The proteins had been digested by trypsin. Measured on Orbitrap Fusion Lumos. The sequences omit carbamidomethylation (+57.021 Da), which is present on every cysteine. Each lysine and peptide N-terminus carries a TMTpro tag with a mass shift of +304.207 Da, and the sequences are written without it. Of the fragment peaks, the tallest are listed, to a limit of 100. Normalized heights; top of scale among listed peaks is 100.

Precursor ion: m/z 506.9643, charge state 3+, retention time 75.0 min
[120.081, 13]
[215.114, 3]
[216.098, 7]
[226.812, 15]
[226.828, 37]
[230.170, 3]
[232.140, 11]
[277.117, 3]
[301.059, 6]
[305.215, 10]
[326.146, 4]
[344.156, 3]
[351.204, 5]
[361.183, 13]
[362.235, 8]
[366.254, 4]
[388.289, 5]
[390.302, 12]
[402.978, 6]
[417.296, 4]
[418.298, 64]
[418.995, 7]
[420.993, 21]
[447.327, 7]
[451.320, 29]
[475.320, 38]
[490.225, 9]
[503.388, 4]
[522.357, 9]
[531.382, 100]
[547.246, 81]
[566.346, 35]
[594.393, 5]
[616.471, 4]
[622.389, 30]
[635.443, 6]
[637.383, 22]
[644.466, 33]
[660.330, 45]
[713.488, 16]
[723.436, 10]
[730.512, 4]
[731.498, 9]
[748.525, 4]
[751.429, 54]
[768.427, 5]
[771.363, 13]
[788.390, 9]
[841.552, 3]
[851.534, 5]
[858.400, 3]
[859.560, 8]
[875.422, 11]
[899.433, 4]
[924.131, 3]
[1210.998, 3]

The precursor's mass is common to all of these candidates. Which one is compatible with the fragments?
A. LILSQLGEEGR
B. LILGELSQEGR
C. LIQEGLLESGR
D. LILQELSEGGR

Chosen: A (LILSQLGEEGR). Number of matched b and y ions: 12 for A, 6 for B, 3 for C and 5 for D.

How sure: firm
Peak labels:
m/z 215.114: y2-17
m/z 216.098: int(SQ)
m/z 232.140: y2
m/z 305.215: intact tag
m/z 344.156: y3-17
m/z 361.183: y3
m/z 390.302: a1
m/z 418.298: b1
m/z 490.225: y4
m/z 503.388: a2
m/z 531.382: b2
m/z 547.246: y5
m/z 616.471: a3
m/z 644.466: b3
m/z 660.330: y6
m/z 713.488: b4-18
m/z 731.498: b4
m/z 771.363: y7-17
m/z 788.390: y7
m/z 841.552: b5-18
m/z 858.400: y8-17
m/z 859.560: b5
m/z 875.422: y8
Likely also present: GLFEMADK (3+, m/z 506.95): y1 451.320, b2 475.320, y2 566.346, b3 622.389, y3 637.383, b4 751.429, y4 768.427